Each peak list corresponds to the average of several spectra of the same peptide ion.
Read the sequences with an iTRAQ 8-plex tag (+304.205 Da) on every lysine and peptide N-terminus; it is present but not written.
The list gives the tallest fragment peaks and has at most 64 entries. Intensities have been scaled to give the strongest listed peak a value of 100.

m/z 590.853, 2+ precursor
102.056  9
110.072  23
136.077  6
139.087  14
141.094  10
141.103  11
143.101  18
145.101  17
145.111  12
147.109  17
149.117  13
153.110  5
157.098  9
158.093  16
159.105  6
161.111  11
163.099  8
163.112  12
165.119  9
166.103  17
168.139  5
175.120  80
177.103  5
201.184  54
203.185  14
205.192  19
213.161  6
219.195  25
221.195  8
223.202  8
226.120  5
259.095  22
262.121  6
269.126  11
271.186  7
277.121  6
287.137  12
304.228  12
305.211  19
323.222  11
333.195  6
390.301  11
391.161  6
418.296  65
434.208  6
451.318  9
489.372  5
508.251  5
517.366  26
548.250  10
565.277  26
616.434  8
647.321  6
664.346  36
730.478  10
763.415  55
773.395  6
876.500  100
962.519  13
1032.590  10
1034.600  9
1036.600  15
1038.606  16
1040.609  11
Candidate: LVVGGFER [confident, 99%]
Mods: only the fixed ones | Formula: C47[13C]7H89N14[15N]O14 | Share of listed intensity explained: 40% | Bonds covered: 6 of 7 | Order not shown by the fragments: F6-E7
Marked peaks:
ion	m/z
immonium E	102.056
y1-NH3	158.093
y1	175.120
internal-GGF	262.121
y2-NH3	287.137
tag ion	305.211
a1	390.301
internal-GGFE	391.161
b1	418.296
y3-NH3	434.208
a2	489.372
y4	508.251
b2	517.366
y5-NH3	548.250
y5	565.277
b3	616.434
y6-NH3	647.321
y6	664.346
b5	730.478
y7	763.415

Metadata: Derived from Escherichia coli. The data were collected using HCD fragmentation.